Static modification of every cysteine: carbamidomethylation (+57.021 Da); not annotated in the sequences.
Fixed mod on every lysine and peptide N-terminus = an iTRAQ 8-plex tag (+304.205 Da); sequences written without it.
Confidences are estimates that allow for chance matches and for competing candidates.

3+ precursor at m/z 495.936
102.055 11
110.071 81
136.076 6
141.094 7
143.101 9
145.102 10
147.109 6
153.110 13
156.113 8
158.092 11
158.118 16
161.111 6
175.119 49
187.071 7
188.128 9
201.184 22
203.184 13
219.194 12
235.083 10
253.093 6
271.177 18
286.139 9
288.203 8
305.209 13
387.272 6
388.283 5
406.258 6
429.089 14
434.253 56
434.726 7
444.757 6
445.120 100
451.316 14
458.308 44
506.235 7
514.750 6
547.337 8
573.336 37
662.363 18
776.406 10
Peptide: EIDNHDAVLR
Assignment confidence: confident, 99%
Modified residues: only the fixed ones | Chemical formula: C56[13C]7H104N19[15N]O21 | Calculated monoisotopic mass: 1484.7890 Da | Matched intensity: 58% | Backbone bonds with an ion: 9 of 9 | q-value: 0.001 | Protein match: Beta-galactoside alpha-2,6-sialyltransferase 1 (St6gal1, P13721) | Residues: 198-207 | Neutral mass: 1484.786 Da
What each peak is: 102.055 = Imm-E; 110.071 = Imm-H; 158.092 = y1-NH3; 175.119 = y1; 187.071 = internal DA; 253.093 = internal HD; 271.177 = y2-NH3; 286.139 = internal DAV; 288.203 = y2; 305.209 = tag ion; 387.272 = y3; 406.258 = a1; 434.253 = b1; 458.308 = y4; 506.235 = b6-NH3 2+; 514.750 = b6 2+; 547.337 = b2; 573.336 = y5; 662.363 = b3; 776.406 = b4

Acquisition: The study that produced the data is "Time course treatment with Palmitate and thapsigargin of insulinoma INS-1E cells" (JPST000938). The specimen is from Rattus rattus. The sample: material: INS-1E insulinoma cells; strain: INS-1E. The protein sample was treated with trypsin for digestion. Instrument and fragmentation method: LTQ Orbitrap Velos, HCD.